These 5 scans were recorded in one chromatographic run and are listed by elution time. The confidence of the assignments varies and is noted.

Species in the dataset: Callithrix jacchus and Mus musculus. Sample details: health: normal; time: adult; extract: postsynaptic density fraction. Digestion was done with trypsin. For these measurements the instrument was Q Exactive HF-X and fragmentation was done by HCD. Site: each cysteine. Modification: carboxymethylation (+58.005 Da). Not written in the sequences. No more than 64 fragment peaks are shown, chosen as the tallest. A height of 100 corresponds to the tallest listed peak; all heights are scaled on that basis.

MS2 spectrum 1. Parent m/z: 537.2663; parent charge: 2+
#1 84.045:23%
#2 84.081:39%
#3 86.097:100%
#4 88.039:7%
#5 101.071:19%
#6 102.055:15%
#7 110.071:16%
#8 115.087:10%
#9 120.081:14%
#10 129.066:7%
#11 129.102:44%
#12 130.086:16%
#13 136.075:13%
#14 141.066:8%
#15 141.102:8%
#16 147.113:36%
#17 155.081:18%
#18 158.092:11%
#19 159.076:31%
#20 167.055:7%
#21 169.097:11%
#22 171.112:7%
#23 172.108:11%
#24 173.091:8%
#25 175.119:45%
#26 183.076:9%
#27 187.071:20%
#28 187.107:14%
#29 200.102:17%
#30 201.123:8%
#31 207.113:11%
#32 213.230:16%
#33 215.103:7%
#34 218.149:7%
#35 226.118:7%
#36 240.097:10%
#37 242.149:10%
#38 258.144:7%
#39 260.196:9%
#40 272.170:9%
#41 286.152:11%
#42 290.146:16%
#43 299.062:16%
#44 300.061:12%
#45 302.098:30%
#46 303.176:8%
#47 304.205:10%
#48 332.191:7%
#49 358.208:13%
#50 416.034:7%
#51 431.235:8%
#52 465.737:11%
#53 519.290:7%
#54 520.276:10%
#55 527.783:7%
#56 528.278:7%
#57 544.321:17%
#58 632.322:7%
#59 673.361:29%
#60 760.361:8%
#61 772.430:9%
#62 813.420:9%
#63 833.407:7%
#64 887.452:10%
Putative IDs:
* N[Deamidated]ADVELQQR (0.98)
Molecular formula: C43H72N14O18; Share of listed intensity explained: 41%; Backbone bonds with an ion: 7 of 8; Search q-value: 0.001
Fragment assignments:
#1 84.045:23% <imm(E-H2O)>
#2 84.081:39% <?>
#3 86.097:100% <imm(L/I)>
#4 88.039:7% <a(1)>
#5 101.071:19% <imm(Q)>
#6 102.055:15% <imm(E)>
#7 110.071:16% <?>
#8 115.087:10% <?>
#9 120.081:14% <?>
#10 129.066:7% <?>
#11 129.102:44% <?>
#12 130.086:16% <?>
#13 136.075:13% <?>
#14 141.066:8% <?>
#15 141.102:8% <?>
#16 147.113:36% <?>
#17 155.081:18% <?>
#18 158.092:11% <y(1)-NH3>
#19 159.076:31% <a(2)>
#20 167.055:7% <?>
#21 169.097:11% <?>
#22 171.112:7% <?>
#23 172.108:11% <?>
#24 173.091:8% <?>
#25 175.119:45% <y(1)>
#26 183.076:9% <?>
#27 187.071:20% <b(2)>
#28 187.107:14% <?>
#29 200.102:17% <?>
#30 201.123:8% <?>
#31 207.113:11% <?>
#32 213.230:16% <?>
#33 215.103:7% <?>
#34 218.149:7% <?>
#35 226.118:7% <?>
#36 240.097:10% <?>
#37 242.149:10% <?>
#38 258.144:7% <?>
#39 260.196:9% <?>
#40 272.170:9% <?>
#41 286.152:11% <y(2)-NH3>
#42 290.146:16% <?>
#43 299.062:16% <?>
#44 300.061:12% <?>
#45 302.098:30% <b(3)>
#46 303.176:8% <y(2)>
#47 304.205:10% <?>
#48 332.191:7% <?>
#49 358.208:13% <?>
#50 416.034:7% <?>
#51 431.235:8% <y(3)>
#52 465.737:11% <?>
#53 519.290:7% <?>
#54 520.276:10% <?>
#55 527.783:7% <?>
#56 528.278:7% <?>
#57 544.321:17% <y(4)>
#58 632.322:7% <?>
#59 673.361:29% <y(5)>
#60 760.361:8% <?>
#61 772.430:9% <y(6)>
#62 813.420:9% <?>
#63 833.407:7% <?>
#64 887.452:10% <y(7)>

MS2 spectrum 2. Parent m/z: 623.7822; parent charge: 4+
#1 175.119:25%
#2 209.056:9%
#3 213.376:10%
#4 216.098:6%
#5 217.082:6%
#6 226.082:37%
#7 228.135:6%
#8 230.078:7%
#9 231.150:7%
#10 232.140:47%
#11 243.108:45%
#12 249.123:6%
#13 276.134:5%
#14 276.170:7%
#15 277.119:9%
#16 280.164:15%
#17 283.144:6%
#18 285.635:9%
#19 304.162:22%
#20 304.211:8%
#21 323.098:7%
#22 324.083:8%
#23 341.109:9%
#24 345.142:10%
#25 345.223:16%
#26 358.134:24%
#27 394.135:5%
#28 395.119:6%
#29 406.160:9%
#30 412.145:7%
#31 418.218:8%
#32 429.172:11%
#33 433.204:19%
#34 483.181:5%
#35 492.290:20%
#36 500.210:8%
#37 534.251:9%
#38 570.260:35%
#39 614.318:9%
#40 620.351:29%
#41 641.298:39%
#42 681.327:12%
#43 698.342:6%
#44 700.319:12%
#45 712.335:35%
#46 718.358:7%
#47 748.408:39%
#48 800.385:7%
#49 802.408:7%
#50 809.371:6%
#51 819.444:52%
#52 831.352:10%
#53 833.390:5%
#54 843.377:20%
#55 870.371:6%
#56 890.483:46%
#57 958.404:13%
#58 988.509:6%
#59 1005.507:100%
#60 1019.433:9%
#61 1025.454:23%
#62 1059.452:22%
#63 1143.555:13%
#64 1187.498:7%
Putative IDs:
* KTEPSAWSQDTGDANAN[Deamidated]GKDWGR (0.65)
Fragment assignments:
#1 175.119:25% <y(1)>
#2 209.056:9% <?>
#3 213.376:10% <?>
#4 216.098:6% <?>
#5 217.082:6% <?>
#6 226.082:37% <?>
#7 228.135:6% <?>
#8 230.078:7% <?>
#9 231.150:7% <?>
#10 232.140:47% <y(2)>
#11 243.108:45% <?>
#12 249.123:6% <?>
#13 276.134:5% <?>
#14 276.170:7% <?>
#15 277.119:9% <?>
#16 280.164:15% <?>
#17 283.144:6% <?>
#18 285.635:9% <?>
#19 304.162:22% <?>
#20 304.211:8% <?>
#21 323.098:7% <?>
#22 324.083:8% <?>
#23 341.109:9% <?>
#24 345.142:10% <?>
#25 345.223:16% <?>
#26 358.134:24% <?>
#27 394.135:5% <?>
#28 395.119:6% <?>
#29 406.160:9% <?>
#30 412.145:7% <?>
#31 418.218:8% <y(3)>
#32 429.172:11% <?>
#33 433.204:19% <?>
#34 483.181:5% <?>
#35 492.290:20% <?>
#36 500.210:8% <?>
#37 534.251:9% <?>
#38 570.260:35% <?>
#39 614.318:9% <b(6)>
#40 620.351:29% <?>
#41 641.298:39% <?>
#42 681.327:12% <?>
#43 698.342:6% <?>
#44 700.319:12% <?>
#45 712.335:35% <?>
#46 718.358:7% <y(6)>
#47 748.408:39% <?>
#48 800.385:7% <b(7)>
#49 802.408:7% <?>
#50 809.371:6% <?>
#51 819.444:52% <?>
#52 831.352:10% <?>
#53 833.390:5% <y(7)>
#54 843.377:20% <?>
#55 870.371:6% <?>
#56 890.483:46% <?>
#57 958.404:13% <?>
#58 988.509:6% <?>
#59 1005.507:100% <?>
#60 1019.433:9% <?>
#61 1025.454:23% <?>
#62 1059.452:22% <?>
#63 1143.555:13% <?>
#64 1187.498:7% <y(11)-NH3>

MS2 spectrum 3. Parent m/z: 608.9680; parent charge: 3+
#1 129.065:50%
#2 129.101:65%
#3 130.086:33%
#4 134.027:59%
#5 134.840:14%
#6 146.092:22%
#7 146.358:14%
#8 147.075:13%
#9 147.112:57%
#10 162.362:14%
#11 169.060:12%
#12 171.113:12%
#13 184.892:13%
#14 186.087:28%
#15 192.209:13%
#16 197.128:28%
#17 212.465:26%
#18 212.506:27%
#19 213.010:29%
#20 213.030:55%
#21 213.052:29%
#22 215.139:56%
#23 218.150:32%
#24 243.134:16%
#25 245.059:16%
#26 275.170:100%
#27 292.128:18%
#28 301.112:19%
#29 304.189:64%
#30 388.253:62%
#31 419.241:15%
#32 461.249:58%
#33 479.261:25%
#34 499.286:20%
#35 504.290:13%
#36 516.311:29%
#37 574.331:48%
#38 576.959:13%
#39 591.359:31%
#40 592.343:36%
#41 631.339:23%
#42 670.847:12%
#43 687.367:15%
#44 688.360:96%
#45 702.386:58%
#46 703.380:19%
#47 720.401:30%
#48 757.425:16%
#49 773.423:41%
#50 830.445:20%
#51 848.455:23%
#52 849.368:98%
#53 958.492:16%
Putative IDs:
* EIVHIQAGQCGN[Deamidated]QIGAK (0.50)
* EIVHLQAGQCGN[Deamidated]QIGAK (0.50)
I/L variants: identical fragment masses.
Fragment assignments, assuming the first:
#1 129.065:50% <int. AG>
#2 129.101:65% <y(1)-H2O>
#3 130.086:33% <y(1)-NH3>
#4 134.027:59% <?>
#5 134.840:14% <?>
#6 146.092:22% <?>
#7 146.358:14% <?>
#8 147.075:13% <?>
#9 147.112:57% <y(1)>
#10 162.362:14% <?>
#11 169.060:12% <?>
#12 171.113:12% <int. IG>
#13 184.892:13% <?>
#14 186.087:28% <int. GQ>
#15 192.209:13% <?>
#16 197.128:28% <?>
#17 212.465:26% <?>
#18 212.506:27% <?>
#19 213.010:29% <?>
#20 213.030:55% <?>
#21 213.052:29% <?>
#22 215.139:56% <a(2)>
#23 218.150:32% <y(2)>
#24 243.134:16% <b(2)>
#25 245.059:16% <?>
#26 275.170:100% <y(3)>
#27 292.128:18% <?>
#28 301.112:19% <int. GN[Deamidated]Q>
#29 304.189:64% <?>
#30 388.253:62% <y(4)>
#31 419.241:15% <?>
#32 461.249:58% <b(4)-H2O>
#33 479.261:25% <b(4)>
#34 499.286:20% <y(5)-NH3>
#35 504.290:13% <?>
#36 516.311:29% <y(5)>
#37 574.331:48% <b(5)-H2O>
#38 576.959:13% <?>
#39 591.359:31% <?>
#40 592.343:36% <b(5)>
#41 631.339:23% <y(6)>
#42 670.847:12% <?>
#43 687.367:15% <?>
#44 688.360:96% <y(7)>
#45 702.386:58% <b(6)-H2O>
#46 703.380:19% <b(6)-NH3>
#47 720.401:30% <b(6)>
#48 757.425:16% <?>
#49 773.423:41% <b(7)-H2O>
#50 830.445:20% <b(8)-H2O>
#51 848.455:23% <b(8)>
#52 849.368:98% <y(8)>
#53 958.492:16% <?>

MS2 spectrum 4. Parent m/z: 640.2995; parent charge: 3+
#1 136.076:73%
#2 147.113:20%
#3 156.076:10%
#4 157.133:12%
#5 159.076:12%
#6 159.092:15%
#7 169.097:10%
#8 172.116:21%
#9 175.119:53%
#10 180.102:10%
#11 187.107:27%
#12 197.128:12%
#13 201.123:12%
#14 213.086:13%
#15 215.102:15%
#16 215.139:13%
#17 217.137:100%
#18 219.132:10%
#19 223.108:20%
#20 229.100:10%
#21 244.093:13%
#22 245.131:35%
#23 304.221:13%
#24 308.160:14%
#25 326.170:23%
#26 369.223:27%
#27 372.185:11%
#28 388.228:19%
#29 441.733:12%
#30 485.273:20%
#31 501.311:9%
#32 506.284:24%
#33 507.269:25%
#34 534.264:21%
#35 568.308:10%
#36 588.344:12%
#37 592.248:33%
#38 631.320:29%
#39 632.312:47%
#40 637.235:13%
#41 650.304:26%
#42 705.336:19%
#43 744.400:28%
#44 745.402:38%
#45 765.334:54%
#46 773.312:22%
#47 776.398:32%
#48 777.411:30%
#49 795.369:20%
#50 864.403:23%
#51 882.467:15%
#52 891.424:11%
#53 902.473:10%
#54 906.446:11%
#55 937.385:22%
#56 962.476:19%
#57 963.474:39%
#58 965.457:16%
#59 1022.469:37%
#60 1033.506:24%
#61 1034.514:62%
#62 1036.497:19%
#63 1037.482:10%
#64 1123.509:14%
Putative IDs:
* KGADIM[Oxidation]YTGTVDCWRK picked at isotope +1 (0.99)
Molecular formula: C82H128N22O27S2; Share of listed intensity explained: 30%; Backbone bonds with an ion: 10 of 15; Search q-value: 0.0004
Fragment assignments:
#1 136.076:73% <imm(Y)>
#2 147.113:20% <y(1)>
#3 156.076:10% <?>
#4 157.133:12% <?>
#5 159.076:12% <?>
#6 159.092:15% <imm(W)>
#7 169.097:10% <b(2)-NH3>
#8 172.116:21% <?>
#9 175.119:53% <?>
#10 180.102:10% <?>
#11 187.107:27% <?>
#12 197.128:12% <?>
#13 201.123:12% <?>
#14 213.086:13% <?>
#15 215.102:15% <?>
#16 215.139:13% <?>
#17 217.137:100% <?>
#18 219.132:10% <?>
#19 223.108:20% <?>
#20 229.100:10% <?>
#21 244.093:13% <int. GAD>
#22 245.131:35% <?>
#23 304.221:13% <?>
#24 308.160:14% <?>
#25 326.170:23% <?>
#26 369.223:27% <?>
#27 372.185:11% <b(4)>
#28 388.228:19% <?>
#29 441.733:12% <?>
#30 485.273:20% <b(5)>
#31 501.311:9% <?>
#32 506.284:24% <?>
#33 507.269:25% <?>
#34 534.264:21% <?>
#35 568.308:10% <b(6)-CH4SO>
#36 588.344:12% <?>
#37 592.248:33% <?>
#38 631.320:29% <?>
#39 632.312:47% <b(6)>
#40 637.235:13% <?>
#41 650.304:26% <y(4)>
#42 705.336:19% <?>
#43 744.400:28% <?>
#44 745.402:38% <?>
#45 765.334:54% <y(5)>
#46 773.312:22% <?>
#47 776.398:32% <?>
#48 777.411:30% <?>
#49 795.369:20% <b(7)>
#50 864.403:23% <y(6)>
#51 882.467:15% <?>
#52 891.424:11% <?>
#53 902.473:10% <?>
#54 906.446:11% <?>
#55 937.385:22% <?>
#56 962.476:19% <?>
#57 963.474:39% <?>
#58 965.457:16% <y(7)>
#59 1022.469:37% <y(8)>
#60 1033.506:24% <?>
#61 1034.514:62% <?>
#62 1036.497:19% <b(10)-H2O>
#63 1037.482:10% <b(10)-NH3>
#64 1123.509:14% <y(9)>

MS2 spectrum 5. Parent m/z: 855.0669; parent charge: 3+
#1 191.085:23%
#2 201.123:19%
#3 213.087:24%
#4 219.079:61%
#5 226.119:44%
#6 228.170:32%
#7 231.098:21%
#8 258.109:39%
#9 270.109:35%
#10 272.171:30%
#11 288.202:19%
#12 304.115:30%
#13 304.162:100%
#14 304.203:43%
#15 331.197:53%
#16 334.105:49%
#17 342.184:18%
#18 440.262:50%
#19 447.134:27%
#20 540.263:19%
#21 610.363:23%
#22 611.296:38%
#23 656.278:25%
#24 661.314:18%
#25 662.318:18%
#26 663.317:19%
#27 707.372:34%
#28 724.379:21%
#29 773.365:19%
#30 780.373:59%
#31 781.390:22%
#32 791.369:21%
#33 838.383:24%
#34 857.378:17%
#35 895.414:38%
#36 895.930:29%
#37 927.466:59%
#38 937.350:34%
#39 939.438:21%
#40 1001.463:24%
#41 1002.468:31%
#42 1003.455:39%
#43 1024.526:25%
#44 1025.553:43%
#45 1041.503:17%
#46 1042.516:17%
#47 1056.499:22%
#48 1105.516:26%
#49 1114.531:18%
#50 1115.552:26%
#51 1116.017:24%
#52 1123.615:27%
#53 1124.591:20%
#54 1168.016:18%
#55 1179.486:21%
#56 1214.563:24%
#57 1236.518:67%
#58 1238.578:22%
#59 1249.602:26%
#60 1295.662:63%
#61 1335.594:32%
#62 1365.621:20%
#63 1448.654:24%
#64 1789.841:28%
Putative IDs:
* VKDTDDVPMILVGNKCDLEDER picked at isotope +1 (0.90)
Molecular formula: C106H176N28O41S2; Share of listed intensity explained: 32%; Backbone bonds with an ion: 11 of 21; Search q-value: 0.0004
Fragment assignments:
#1 191.085:23% <?>
#2 201.123:19% <?>
#3 213.087:24% <?>
#4 219.079:61% <?>
#5 226.119:44% <?>
#6 228.170:32% <b(2)>
#7 231.098:21% <?>
#8 258.109:39% <?>
#9 270.109:35% <?>
#10 272.171:30% <?>
#11 288.202:19% <?>
#12 304.115:30% <?>
#13 304.162:100% <y(2)>
#14 304.203:43% <?>
#15 331.197:53% <?>
#16 334.105:49% <?>
#17 342.184:18% <int. PMI>
#18 440.262:50% <?>
#19 447.134:27% <int. DTDD>
#20 540.263:19% <?>
#21 610.363:23% <?>
#22 611.296:38% <?>
#23 656.278:25% <b(6)-H2O>
#24 661.314:18% <y(5)>
#25 662.318:18% <y(5) isotope>
#26 663.317:19% <?>
#27 707.372:34% <?>
#28 724.379:21% <?>
#29 773.365:19% <b(7)>
#30 780.373:59% <?>
#31 781.390:22% <y(13)^2>
#32 791.369:21% <?>
#33 838.383:24% <y(14)-NH3^2>
#34 857.378:17% <?>
#35 895.414:38% <y(15)^2>
#36 895.930:29% <?>
#37 927.466:59% <?>
#38 937.350:34% <y(7)>
#39 939.438:21% <?>
#40 1001.463:24% <b(9)>
#41 1002.468:31% <y(17)^2>
#42 1003.455:39% <?>
#43 1024.526:25% <?>
#44 1025.553:43% <?>
#45 1041.503:17% <?>
#46 1042.516:17% <?>
#47 1056.499:22% <?>
#48 1105.516:26% <?>
#49 1114.531:18% <b(10)>
#50 1115.552:26% <?>
#51 1116.017:24% <?>
#52 1123.615:27% <?>
#53 1124.591:20% <?>
#54 1168.016:18% <y(20)^2>
#55 1179.486:21% <y(9)>
#56 1214.563:24% <?>
#57 1236.518:67% <y(10)>
#58 1238.578:22% <?>
#59 1249.602:26% <?>
#60 1295.662:63% <?>
#61 1335.594:32% <y(11)>
#62 1365.621:20% <?>
#63 1448.654:24% <y(12)>
#64 1789.841:28% <y(15)>